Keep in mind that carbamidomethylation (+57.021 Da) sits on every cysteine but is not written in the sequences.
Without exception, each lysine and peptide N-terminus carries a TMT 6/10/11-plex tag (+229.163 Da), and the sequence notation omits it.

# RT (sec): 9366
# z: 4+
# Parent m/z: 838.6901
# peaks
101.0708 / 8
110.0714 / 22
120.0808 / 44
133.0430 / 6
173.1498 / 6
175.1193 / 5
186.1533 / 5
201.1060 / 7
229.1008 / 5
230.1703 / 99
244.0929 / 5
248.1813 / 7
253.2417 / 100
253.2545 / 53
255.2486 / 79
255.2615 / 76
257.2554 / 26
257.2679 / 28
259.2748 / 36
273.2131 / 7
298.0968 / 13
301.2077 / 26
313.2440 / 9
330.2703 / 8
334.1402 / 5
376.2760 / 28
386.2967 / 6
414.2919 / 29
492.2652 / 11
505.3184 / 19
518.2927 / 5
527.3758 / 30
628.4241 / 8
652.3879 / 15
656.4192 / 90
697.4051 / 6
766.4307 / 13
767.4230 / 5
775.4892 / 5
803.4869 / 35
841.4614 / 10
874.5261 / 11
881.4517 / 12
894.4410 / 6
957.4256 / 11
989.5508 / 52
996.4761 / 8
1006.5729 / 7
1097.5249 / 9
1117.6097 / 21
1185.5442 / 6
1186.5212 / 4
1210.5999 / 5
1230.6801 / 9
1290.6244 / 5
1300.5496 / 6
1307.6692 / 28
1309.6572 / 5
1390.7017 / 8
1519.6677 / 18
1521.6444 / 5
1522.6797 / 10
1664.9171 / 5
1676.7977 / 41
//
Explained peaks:
cleaved tag	230.17
b(4)	656.42
b(7)	989.55
imm(F)	120.08
b(5)	803.49
b(3)	527.38
b(2)	414.29
y(1)	376.28
y(9)	1307.67
b(1)	301.21
imm(H)	110.07
b(8)	1117.61
y(2)	505.32
y(3)	652.39
y(4)	766.43
int CH	298.10
y(5)	881.45
b(6)	874.53
y(7)	1097.52
y(6)	996.48
imm(Q)	101.07
a(4)	628.42
a(1)	273.21
a(2)	386.30
imm(C(cam))	133.04
int DQ	244.09
int FAD	334.14
a(5)	775.49
y(10)	1664.92
int CK	518.29
Best hit: AILEFADQLCHCKPLTDDNFEK [0.99]
Mass error: +1.9 ppm
Share of listed intensity explained: 51%
Backbone bonds with an ion: 17 of 21
Protein: Alkylhydroperoxidase (MGAL_10B065192, A0A8B6CM26)
Species: Mytilus galloprovincialis
Residues whose order the peaks leave open: L9-C12, P14-L15

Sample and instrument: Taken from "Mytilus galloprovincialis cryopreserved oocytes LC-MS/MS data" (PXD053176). The sample analysed here came from Mytilus galloprovincialis. Recorded for this sample: material: oocytes; multiplexed conditions: seawater control, DMSO 1.5 M, ethylene glycol 1.5 M, each cryoprotectant with flash freezing or monitored slow freezing; fraction: 6. Proteolytic enzyme: trypsin. Acquired on LTQ Orbitrap Elite.